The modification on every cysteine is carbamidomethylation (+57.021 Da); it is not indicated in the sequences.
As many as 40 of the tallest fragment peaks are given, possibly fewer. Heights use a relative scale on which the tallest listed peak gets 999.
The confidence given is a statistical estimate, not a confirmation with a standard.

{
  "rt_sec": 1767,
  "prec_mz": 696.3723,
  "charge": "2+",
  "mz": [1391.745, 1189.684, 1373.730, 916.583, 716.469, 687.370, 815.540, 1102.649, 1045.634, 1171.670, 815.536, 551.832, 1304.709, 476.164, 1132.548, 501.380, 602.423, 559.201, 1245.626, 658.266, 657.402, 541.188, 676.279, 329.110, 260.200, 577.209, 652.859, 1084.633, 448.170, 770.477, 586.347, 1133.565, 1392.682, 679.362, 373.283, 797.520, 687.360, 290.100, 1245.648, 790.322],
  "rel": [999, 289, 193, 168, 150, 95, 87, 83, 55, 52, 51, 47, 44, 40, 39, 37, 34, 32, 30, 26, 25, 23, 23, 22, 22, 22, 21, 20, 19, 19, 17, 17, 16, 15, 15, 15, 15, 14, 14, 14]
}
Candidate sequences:
#1 SDSGETVNTKILK	99%
Formula: C58H102N16O23
Calculated monoisotopic mass: 1390.7304 Da
Intensity explained: 85%
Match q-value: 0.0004
Observed mass: 1390.730 Da
Specificity: one end was not made by the enzyme
Peak annotations: 260.200: y2 | 373.283: y3 | 501.380: y4 | 602.423: y5 | 716.469: y6 | 815.536: y7 | 916.583: y8 | 1045.634: y9 | 1102.649: y10 | 551.832: y10++ | 1189.684: y11 | 1304.709: y12 | 652.859: y12++ | 290.100: b3 | 476.164: b5 | 577.209: b6 | 676.279: b7 | 790.322: b8 | 1132.548: b11 | 1245.626: b12 | 797.520: y7-H2O | 1084.633: y10-H2O | 1171.670: y11-H2O | 586.347: y11-H2O++ | 329.110: b4-H2O | 559.201: b6-H2O | 658.266: b7-H2O | 448.170: a5 | 687.370: p-H2O++ | 1391.745: p

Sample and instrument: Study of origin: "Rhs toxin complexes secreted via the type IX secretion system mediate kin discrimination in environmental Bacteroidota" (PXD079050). The specimen is from Chryseobacterium nematophagum. Sample details: material: culture supernatant (secreted proteins); genotype: wild type; time: overnight culture; extract: TCA precipitation. Protein digestion was performed with trypsin. Data acquired on timsTOF HT.